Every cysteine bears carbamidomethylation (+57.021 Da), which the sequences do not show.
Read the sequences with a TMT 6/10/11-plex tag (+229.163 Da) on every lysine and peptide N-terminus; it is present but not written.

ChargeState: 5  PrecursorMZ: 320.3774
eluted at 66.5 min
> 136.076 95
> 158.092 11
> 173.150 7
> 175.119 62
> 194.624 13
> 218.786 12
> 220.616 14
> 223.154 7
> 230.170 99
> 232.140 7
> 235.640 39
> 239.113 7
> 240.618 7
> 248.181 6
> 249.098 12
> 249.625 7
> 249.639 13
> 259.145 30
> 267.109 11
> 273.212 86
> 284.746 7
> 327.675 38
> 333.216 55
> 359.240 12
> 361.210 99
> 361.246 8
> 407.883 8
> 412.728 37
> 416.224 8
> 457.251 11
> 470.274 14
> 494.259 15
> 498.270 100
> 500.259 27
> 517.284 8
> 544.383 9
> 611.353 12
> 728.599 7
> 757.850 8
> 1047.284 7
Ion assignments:
m/z 175.119: y1
m/z 194.624: y3 2+
m/z 517.284: y4
m/z 259.145: y4 2+
m/z 327.675: y5 2+
m/z 218.786: y5 3+
m/z 412.728: y7 2+
m/z 494.259: y8 2+
m/z 361.210: b1
m/z 498.270: b2
m/z 249.639: b2 2+
m/z 611.353: b3
m/z 416.224: b5 2+
m/z 158.092: y1-NH3
m/z 500.259: y4-NH3
m/z 333.216: a1
m/z 470.274: a2
m/z 239.113: int. HE-CO
m/z 249.098: int. HE-H2O
m/z 267.109: int. HE
m/z 136.076: imm Y
m/z 230.170: cleaved tag
Proposed peptide: MHLYGLHEGRR
ID confidence: firm
Elemental formula: C67[13C]4H113N22[15N]O17S; Bond coverage: 9 of 10; Observed mass: 1596.851 Da; Stretches of unproven order: G9-R10

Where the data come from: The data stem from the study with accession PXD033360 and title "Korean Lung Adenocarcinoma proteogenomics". The material is from Homo sapiens. Experimental condition: material: lung tissue; clinical group: never-smoker lung adenocarcinoma without EGFR or ALK alteration; extract: tryptic peptides, high-pH reversed-phase fraction, global proteome; fraction: 12. Proteolysis: trypsin. MS instrument: Q Exactive | fragmentation: HCD.